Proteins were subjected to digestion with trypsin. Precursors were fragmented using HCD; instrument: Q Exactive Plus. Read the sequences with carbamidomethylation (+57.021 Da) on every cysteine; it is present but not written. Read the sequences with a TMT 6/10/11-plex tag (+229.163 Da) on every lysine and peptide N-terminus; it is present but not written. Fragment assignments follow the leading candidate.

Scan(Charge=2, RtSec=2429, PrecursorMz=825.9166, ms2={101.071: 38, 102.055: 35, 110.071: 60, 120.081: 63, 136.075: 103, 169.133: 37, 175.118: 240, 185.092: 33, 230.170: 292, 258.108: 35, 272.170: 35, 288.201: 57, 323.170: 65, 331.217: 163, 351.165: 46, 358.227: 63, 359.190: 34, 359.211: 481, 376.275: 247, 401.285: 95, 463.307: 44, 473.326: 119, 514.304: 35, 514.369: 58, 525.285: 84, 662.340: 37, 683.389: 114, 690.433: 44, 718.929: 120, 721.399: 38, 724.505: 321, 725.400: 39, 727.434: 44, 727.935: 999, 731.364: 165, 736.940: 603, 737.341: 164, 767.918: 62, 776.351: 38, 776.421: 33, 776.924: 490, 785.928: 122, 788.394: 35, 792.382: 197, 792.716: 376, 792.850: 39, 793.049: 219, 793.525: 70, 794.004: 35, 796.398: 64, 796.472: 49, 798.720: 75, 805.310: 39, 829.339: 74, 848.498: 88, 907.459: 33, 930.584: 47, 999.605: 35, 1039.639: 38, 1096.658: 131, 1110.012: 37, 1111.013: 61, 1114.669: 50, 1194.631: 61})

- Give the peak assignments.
  y1+ +R 175.118
y2+ +L 288.201
y3+ +I 401.285
y4+ +L 514.369
y6+ +PI 724.505
b1+ +E 359.211
y7-H3PO4+ 793.525
y8-H3PO4+ 930.584
y10-H3PO4+ 1194.631
b3-H3PO4+ 525.285
b4-H3PO4+ 662.340
b5-H3PO4+ 829.339
a1+ 331.217
prec-H3PO4++ 776.924
imm(E) 102.055
imm(H) 110.071
tag ion 230.170

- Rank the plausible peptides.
  EPS[+79.9663]HS[+79.9663]PILILR
Estimated probability: 0.99
Alternative assignments: n/a

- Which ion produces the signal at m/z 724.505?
  The peak at m/z 724.505 is assigned to y6+, which represents the last 6 residues (PILILR), charge 1+.

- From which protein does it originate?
  Si:dkey-67c22.2 (sona, A0A8N7UZ56), residues 864 to 874.